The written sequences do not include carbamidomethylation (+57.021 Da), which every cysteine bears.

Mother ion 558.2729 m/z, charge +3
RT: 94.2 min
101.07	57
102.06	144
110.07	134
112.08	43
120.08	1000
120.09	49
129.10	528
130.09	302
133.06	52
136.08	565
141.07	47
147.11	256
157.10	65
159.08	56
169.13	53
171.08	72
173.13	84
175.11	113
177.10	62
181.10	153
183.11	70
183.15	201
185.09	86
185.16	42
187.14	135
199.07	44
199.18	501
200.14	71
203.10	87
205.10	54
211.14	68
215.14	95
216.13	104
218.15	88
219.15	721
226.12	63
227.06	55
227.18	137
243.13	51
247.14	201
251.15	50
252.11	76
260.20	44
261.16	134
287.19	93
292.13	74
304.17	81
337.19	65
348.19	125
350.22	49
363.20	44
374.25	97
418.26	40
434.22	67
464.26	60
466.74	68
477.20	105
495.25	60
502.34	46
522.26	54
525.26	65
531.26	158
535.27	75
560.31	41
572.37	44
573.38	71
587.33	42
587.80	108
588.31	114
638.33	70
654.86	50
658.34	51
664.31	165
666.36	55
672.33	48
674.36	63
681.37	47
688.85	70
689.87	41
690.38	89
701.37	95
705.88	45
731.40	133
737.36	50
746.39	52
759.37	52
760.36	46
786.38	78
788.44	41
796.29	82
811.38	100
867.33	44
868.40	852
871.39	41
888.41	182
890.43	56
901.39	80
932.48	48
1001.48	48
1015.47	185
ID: M[Oxidation]LRLGNADNFNYTK, almost certain, 99%
Mods: oxidation on M1
Calculated mass: 1671.8039 Da
Share of listed intensity explained: 26%
Bond coverage: 7 of 13
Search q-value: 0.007
Protein match: Unconventional myosin-Va (MYO5A, Q9Y4I1)
Residues: 276-289
Residues whose order the peaks leave open: M1-G5, N11-T13
Identified fragments:
F immonium: 120.08
Y immonium: 136.08
y1-H2O: 129.10
y1-NH3: 130.09
y1: 147.11
b6: 701.37
y7: 901.39
y6: 786.38
y4: 525.26
y5: 672.33
b9: 1001.48
b5: 587.33

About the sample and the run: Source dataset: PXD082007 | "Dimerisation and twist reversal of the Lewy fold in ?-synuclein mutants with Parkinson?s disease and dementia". Taxonomy: Homo sapiens. Proteins were cut into peptides with trypsin. How were the ions fragmented? By HCD.